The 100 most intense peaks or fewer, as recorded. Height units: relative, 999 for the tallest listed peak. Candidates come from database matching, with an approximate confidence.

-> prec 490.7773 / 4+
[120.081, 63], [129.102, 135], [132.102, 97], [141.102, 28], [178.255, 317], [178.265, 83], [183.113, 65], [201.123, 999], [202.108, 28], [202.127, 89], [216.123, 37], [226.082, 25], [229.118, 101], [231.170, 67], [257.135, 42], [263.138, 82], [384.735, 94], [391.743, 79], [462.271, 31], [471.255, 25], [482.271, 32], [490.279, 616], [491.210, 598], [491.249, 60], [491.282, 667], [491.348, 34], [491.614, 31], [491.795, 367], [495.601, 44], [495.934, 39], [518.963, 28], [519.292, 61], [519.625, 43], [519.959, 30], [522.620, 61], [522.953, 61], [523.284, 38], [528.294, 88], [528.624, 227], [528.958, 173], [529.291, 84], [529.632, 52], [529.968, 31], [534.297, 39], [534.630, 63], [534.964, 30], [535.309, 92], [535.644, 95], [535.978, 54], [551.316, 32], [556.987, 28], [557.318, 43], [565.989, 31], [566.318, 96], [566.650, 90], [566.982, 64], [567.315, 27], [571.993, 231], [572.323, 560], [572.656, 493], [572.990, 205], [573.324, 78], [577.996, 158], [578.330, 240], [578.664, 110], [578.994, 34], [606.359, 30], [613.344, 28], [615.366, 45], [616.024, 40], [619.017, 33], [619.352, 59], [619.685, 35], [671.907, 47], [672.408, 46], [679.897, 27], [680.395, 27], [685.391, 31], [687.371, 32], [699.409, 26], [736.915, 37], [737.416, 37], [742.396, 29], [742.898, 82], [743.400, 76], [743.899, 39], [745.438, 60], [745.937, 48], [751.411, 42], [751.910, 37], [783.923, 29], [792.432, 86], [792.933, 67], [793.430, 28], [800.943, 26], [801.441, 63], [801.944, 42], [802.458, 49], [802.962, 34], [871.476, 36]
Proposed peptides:
1) DLQNFLKKENKNEKVI, 99%
Mods: none
Chemical formula: C87H146N24O27
Theoretical neutral mass: 1959.0789 Da
Intensity explained: 25%
Bonds covered: 8 of 15
Protein's organism: Homo sapiens
Precursor neutral mass: 1959.080 Da
Fragment matches: 201.12 = a2+, 578.33 = y14+++ M+1, 578.00 = y14+++, 578.66 = y14+++ M+2, 229.12 = b2+, 132.10 = y1+, 535.64 = y13+++ M+1, 535.31 = y13+++, 202.13 = a2+ M+1, 231.17 = y2+, 120.08 = immonium F, 745.44 = y12++, 535.98 = y13+++ M+2, 802.46 = y13++, 745.94 = y12++ M+1, 671.91 = y11++, 672.41 = y11++ M+1, 615.37 = y10++, 578.99 = y14+++ M+3, 802.96 = y13++ M+1, 551.32 = y9++, 606.36 = y10-H2O++, 471.26 = int. NEKV

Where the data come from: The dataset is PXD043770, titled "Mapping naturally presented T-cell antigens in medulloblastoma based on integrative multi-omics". Taxonomy: Homo sapiens. Conditions of this sample: material: brain tumor tissue; clinical group: medulloblastoma; extract: HLA class II immunoprecipitation (Tü39 and L243). Was there a digestion step? No, the peptides were measured without protease treatment. The fragmentation method was HCD, and the measurements were made on Orbitrap Fusion Lumos.